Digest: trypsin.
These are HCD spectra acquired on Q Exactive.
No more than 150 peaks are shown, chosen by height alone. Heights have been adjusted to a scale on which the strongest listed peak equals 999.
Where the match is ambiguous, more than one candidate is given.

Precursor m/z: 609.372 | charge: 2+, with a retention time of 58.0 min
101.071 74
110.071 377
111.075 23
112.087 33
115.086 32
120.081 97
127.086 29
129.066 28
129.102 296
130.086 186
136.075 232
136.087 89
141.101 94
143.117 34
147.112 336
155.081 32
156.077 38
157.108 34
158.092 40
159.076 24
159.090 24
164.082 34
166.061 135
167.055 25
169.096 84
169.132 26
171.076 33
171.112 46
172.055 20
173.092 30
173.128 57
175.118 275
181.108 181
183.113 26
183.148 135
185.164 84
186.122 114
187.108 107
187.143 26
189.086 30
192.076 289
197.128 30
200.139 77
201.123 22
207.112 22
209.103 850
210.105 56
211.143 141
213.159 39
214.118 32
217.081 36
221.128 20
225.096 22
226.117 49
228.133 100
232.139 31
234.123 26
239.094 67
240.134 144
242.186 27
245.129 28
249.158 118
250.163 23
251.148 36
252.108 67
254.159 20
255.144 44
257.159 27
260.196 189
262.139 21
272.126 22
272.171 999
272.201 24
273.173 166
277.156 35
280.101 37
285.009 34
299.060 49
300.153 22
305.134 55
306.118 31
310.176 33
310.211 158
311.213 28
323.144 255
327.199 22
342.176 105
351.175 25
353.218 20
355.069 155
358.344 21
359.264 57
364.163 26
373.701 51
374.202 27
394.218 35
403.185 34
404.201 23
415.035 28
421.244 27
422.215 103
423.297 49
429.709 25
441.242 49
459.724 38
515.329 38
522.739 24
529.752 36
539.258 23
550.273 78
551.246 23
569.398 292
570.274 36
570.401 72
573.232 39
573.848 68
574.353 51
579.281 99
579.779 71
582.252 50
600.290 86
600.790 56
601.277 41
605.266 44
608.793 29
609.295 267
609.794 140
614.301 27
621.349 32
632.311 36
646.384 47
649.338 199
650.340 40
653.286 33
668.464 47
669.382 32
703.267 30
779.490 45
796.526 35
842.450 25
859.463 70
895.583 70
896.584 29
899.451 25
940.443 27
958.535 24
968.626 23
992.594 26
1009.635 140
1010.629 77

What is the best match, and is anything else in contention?
1. AHNVQVPIVIK	firm

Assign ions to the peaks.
{"147.112": "y1", "260.196": "y2", "359.264": "y3", "569.398": "y5", "668.464": "y6", "796.526": "y7", "895.583": "y8", "1009.635": "y9", "573.848": "y10++", "209.103": "b2", "323.144": "b3", "422.215": "b4", "550.273": "b5", "649.338": "b6", "373.701": "b7++", "958.535": "b9", "129.102": "y1-H2O", "130.086": "y1-NH3", "242.186": "y2-H2O", "779.490": "y7-NH3", "305.134": "b3-H2O", "306.118": "b3-NH3", "404.201": "b4-H2O", "632.311": "b6-NH3", "842.450": "b8-NH3", "181.108": "a2", "394.218": "a4", "310.211": "internal VPI", "327.199": "internal VQV", "342.176": "internal NVQ", "351.175": "internal HNV", "423.297": "internal PIVI", "441.242": "internal NVQV", "101.071": "imm(Q)", "110.071": "imm(H)", "111.075": "imm(H) iso1", "210.105": "b2 iso1", "311.213": "internal VPI iso1", "374.202": "b7++ iso1", "570.401": "y5 iso1", "574.353": "y10++ iso1", "650.340": "b6 iso1", "896.584": "y8 iso1"}

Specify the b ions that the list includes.
b2, b3, b4, b5, b6, b7 and b9.